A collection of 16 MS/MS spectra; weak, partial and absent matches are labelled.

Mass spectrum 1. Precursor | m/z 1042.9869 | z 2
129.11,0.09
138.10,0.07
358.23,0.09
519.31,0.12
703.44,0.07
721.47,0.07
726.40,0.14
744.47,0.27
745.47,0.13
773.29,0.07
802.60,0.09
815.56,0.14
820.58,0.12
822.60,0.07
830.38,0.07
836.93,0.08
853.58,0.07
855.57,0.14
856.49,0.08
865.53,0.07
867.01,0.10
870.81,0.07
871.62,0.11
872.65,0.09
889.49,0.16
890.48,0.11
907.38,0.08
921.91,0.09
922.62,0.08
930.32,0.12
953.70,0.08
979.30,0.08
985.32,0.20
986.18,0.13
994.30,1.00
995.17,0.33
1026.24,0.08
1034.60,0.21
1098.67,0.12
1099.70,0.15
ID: KTQPHEVS(ph)PEQPKDQEK, confident
Mods: phosphorylation on S8; Molecular formula: C85H138N25O34P; Explained intensity: 56%; Protein: Protein piccolo (PCLO, Q9Y6V0); Neutral mass: 2083.959 Da
Annotated peaks:
129.11: y1-H2O
358.23: b3
519.31: y4
703.44: b6-H2O
721.47: b6
726.40: y6-H2O
744.47: y6
745.47: y6 iso1
802.60: b7-H2O
815.56: y14-H3PO4++
820.58: b7
855.57: y7-NH3 or y14-H2O++
889.49: b8-H3PO4
890.48: b8-H3PO4 iso1
930.32: y16-H3PO4++
979.30: y16++
994.30: p-H3PO4++
1098.67: y9

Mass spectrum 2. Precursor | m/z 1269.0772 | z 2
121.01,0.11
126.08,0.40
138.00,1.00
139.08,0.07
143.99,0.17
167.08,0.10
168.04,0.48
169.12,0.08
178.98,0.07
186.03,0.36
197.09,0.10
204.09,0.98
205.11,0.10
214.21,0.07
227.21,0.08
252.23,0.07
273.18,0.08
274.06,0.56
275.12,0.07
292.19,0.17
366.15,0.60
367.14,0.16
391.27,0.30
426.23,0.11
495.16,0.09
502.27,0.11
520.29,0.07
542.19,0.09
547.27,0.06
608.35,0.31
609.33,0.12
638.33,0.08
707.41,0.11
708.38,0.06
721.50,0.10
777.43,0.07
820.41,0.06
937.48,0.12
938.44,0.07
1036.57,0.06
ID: none found
Neutral mass: 2536.140 Da

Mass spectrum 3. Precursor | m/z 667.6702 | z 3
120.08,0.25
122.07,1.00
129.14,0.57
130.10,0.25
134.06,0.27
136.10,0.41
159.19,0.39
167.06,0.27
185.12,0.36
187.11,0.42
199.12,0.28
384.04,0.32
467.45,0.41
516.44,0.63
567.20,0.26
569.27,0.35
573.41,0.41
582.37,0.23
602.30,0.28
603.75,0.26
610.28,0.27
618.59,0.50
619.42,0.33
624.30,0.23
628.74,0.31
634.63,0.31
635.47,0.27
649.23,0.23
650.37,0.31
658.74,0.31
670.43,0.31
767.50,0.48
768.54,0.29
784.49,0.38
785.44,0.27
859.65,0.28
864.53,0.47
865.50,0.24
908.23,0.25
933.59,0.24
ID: unassigned
Neutral mass: 1999.989 Da

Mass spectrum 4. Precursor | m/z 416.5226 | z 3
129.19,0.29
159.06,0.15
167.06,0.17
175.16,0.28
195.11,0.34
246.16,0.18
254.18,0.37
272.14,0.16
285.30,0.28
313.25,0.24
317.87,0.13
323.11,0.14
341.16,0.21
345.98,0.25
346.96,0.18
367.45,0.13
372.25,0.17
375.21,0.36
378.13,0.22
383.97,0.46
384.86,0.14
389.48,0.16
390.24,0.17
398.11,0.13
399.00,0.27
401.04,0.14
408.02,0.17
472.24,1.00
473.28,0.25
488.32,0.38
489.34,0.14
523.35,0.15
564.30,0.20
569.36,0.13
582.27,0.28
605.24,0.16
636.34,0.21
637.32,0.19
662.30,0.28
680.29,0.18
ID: RDS(ph)PSHLEAR, probable / RDSPS(ph)HLEAR, unlikely
Mods: phosphorylation on S3; Molecular formula: C47H79N18O20P; Explained intensity: 35%; Protein: Serine/arginine repetitive matrix protein 4 (SRRM4, A7MD48); Neutral mass: 1246.546 Da
Annotated peaks (first sequence):
129.19: a1
175.16: y1
246.16: y2
254.18: b2-H2O or b6+++
272.14: b2
313.25: y5++
341.16: b3-H3PO4
375.21: y3
383.97: p-H3PO4+++
488.32: y4
489.34: y4 iso1
662.30: b6-H3PO4

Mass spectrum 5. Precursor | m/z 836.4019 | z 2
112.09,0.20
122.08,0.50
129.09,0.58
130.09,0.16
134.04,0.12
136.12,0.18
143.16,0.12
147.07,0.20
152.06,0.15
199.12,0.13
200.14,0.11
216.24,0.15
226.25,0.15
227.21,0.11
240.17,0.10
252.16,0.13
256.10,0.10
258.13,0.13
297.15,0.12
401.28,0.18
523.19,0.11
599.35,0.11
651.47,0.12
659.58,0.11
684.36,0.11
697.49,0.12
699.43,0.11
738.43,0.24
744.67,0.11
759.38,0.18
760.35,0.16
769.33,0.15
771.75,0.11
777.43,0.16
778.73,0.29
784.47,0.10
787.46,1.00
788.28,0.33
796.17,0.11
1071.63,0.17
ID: unknown
Neutral mass: 1670.789 Da

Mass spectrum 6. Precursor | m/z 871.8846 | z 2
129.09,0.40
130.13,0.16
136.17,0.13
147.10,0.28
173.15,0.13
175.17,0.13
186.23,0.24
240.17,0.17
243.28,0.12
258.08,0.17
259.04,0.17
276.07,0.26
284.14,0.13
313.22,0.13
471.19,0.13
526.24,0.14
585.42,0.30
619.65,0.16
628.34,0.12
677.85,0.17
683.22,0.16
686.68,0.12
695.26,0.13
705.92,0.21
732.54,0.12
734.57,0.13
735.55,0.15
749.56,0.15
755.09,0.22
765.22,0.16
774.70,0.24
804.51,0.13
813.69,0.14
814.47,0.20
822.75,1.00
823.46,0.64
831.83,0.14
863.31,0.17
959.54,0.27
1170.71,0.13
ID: FSGDS(ph)PIHSSASTLEK, probable
Mods: phosphorylation on S5; Molecular formula: C71H112N19O30P; Explained intensity: 42%; Protein: Ubiquitin carboxyl-terminal hydrolase 31 (USP31, Q70CQ4); Neutral mass: 1741.755 Da
Annotated peaks:
129.09: y1-H2O
147.10: y1
276.07: y2
585.42: y11++
705.92: y14-H3PO4++
734.57: b14++
735.55: y7
749.56: y15-H3PO4++
755.09: y14++
804.51: y8-H2O
822.75: p-H3PO4++
959.54: y9

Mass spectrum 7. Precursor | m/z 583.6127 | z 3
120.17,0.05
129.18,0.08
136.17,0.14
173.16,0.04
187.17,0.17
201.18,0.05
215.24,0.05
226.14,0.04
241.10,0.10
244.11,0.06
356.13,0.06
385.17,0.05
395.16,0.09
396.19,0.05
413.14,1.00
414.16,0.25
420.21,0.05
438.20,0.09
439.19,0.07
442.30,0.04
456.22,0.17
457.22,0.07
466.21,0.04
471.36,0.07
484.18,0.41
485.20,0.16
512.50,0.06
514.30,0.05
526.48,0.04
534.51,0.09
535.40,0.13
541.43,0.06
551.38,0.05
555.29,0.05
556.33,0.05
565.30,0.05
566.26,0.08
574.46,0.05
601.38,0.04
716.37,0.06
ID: unidentified
Neutral mass: 1747.816 Da

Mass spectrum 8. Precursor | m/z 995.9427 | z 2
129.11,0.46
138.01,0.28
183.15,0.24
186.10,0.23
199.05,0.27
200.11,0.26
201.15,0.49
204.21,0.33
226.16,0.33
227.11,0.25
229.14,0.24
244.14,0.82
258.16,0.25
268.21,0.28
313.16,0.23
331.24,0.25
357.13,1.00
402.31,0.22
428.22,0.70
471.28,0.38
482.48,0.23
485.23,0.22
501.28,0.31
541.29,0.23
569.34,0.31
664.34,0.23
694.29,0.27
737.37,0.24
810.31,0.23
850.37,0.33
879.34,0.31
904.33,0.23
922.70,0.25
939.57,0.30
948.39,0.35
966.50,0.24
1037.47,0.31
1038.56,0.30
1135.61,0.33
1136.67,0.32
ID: VEQALSEVASS(ph)LQS(ph)SAPK, possible / VEQALSEVAS(ph)SLQS(ph)SAPK, unlikely / VEQALSEVASS(ph)LQSS(ph)APK, unlikely / VEQALSEVAS(ph)SLQSS(ph)APK, unlikely
Protein: Tetratricopeptide repeat protein 7B (TTC7B, Q86TV6); Neutral mass: 1989.871 Da
Annotated peaks (first sequence):
129.11: y1-H2O
201.15: a2
226.16: y2-H2O
229.14: b2
244.14: y2
357.13: b3
402.31: y4
428.22: b4
471.28: y5-H3PO4
541.29: b5
569.34: y5
810.31: y7
879.34: y8-H3PO4
966.50: y9-H3PO4
1037.47: y10-H3PO4
1135.61: y10

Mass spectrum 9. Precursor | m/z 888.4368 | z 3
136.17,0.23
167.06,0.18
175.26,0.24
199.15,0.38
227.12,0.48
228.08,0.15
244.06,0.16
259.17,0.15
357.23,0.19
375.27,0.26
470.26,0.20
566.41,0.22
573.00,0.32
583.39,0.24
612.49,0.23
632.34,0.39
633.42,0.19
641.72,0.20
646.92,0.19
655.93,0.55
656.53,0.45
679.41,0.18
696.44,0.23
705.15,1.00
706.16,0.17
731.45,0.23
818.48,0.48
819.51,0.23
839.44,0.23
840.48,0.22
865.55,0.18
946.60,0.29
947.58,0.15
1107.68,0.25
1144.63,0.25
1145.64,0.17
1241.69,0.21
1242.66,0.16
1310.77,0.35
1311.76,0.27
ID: unassigned
Neutral mass: 2662.289 Da

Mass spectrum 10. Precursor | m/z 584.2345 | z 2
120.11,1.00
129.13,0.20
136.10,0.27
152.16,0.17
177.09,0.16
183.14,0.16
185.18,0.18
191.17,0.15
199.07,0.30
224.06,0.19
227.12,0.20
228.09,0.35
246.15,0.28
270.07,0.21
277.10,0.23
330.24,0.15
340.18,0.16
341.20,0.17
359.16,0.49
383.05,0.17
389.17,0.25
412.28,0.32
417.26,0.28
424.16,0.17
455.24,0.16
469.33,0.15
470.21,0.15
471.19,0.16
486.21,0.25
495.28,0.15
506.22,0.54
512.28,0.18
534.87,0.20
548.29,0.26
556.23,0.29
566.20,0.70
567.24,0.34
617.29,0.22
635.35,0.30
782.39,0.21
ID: ESAFEFLS(ph)SA, probable
Mods: phosphorylation on S8; Molecular formula: C49H71N10O21P; Explained intensity: 36%; Protein: Malate dehydrogenase, cytoplasmic (MDH1, P40925); Neutral mass: 1166.454 Da
Annotated peaks:
120.11: imm F
177.09: y2
199.07: b2-H2O
246.15: y3-H3PO4
270.07: b3-H2O
359.16: y4-H3PO4
417.26: b4-H2O
506.22: y5-H3PO4
635.35: y6-H3PO4
782.39: y7-H3PO4

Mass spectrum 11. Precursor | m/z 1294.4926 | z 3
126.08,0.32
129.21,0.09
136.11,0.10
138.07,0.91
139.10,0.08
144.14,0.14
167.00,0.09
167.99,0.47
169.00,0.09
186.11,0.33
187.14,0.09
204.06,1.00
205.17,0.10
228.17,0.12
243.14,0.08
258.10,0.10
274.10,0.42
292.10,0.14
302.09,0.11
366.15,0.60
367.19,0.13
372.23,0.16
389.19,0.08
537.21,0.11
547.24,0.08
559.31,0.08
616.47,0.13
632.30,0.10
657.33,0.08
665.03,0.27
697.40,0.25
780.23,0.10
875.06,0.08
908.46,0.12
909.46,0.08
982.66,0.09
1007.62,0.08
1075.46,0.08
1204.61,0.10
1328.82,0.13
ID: none found
Neutral mass: 3880.456 Da

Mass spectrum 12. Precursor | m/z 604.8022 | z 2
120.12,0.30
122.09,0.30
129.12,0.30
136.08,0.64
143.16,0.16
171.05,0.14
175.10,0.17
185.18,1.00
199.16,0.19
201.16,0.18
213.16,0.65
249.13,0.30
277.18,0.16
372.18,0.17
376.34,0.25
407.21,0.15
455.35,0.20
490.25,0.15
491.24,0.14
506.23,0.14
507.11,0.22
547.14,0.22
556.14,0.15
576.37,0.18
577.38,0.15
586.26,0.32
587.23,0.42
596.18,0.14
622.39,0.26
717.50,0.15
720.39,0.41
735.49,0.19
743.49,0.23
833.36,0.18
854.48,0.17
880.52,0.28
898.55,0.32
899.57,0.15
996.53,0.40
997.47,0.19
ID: VLYLSAFTS(ph)K, likely / VLYLSAFT(ph)SK, unlikely
Protein: Thy-1 membrane glycoprotein (THY1, P04216); Neutral mass: 1207.590 Da
Annotated peaks (first sequence):
120.12: imm F
129.12: y1-H2O
136.08: imm Y
185.18: a2
213.16: b2
376.34: b3
556.14: p-H3PO4++
576.37: b5
596.18: p-H2O++
622.39: y6-H3PO4
720.39: y6
735.49: y7-H3PO4
833.36: y7
898.55: y8-H3PO4
899.57: y8-H3PO4 iso1
996.53: y8
997.47: y8 iso1

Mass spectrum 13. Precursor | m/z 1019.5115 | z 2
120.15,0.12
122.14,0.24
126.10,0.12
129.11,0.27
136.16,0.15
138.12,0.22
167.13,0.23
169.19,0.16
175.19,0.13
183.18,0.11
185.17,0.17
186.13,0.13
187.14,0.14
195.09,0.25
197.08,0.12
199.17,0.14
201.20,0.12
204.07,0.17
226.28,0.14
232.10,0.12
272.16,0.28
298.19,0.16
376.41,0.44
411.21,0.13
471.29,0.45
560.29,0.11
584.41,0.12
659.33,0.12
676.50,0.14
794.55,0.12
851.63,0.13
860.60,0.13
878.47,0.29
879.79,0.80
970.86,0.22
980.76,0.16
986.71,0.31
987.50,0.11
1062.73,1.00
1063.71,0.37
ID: no confident match
Neutral mass: 2037.008 Da

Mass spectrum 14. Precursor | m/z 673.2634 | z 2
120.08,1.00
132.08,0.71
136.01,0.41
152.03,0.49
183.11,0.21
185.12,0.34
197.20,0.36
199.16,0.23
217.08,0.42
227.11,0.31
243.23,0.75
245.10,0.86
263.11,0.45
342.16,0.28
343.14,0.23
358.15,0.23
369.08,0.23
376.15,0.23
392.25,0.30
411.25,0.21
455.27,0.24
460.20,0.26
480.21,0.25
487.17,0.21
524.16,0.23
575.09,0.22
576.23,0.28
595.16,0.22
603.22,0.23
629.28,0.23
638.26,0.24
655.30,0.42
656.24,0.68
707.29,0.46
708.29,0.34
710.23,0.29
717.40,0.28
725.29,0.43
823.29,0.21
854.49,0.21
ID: NSS(ph)PEDLFDEI, possible / NS(ph)SPEDLFDEI, possible
Protein: DNA repair protein XRCC4 (XRCC4, Q13426); Neutral mass: 1344.512 Da
Annotated peaks (first sequence):
120.08: imm F
132.08: y1
185.12: b2-NH3
358.15: y3-H2O
369.08: b3
376.15: y3
595.16: b5
710.23: b6
725.29: b7-H3PO4
823.29: b7

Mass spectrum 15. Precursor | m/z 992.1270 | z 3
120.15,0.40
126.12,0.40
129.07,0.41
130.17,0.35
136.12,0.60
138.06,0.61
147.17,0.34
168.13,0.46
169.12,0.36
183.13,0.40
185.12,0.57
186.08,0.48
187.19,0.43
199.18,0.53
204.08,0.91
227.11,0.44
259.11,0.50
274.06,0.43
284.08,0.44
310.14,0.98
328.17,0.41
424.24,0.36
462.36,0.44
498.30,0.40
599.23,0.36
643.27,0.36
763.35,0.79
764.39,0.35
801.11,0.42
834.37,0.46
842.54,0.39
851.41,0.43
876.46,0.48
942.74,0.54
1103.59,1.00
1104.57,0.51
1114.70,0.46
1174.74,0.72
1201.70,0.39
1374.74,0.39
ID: unassigned
Neutral mass: 2973.359 Da

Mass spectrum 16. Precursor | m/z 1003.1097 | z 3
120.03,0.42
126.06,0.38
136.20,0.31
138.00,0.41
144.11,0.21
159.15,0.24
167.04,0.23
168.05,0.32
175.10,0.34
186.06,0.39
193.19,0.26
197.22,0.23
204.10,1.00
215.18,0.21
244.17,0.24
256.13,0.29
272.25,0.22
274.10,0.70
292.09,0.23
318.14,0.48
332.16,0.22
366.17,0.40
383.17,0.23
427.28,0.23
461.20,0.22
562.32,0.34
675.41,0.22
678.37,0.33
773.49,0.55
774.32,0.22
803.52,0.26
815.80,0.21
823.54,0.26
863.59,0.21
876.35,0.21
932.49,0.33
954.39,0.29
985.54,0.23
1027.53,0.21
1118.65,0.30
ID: not identified
Neutral mass: 3006.307 Da

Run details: Sample origin: Homo sapiens. Instrument for these spectra: Orbitrap Fusion Lumos. Fragment m/z values are accurate only to about 0.5.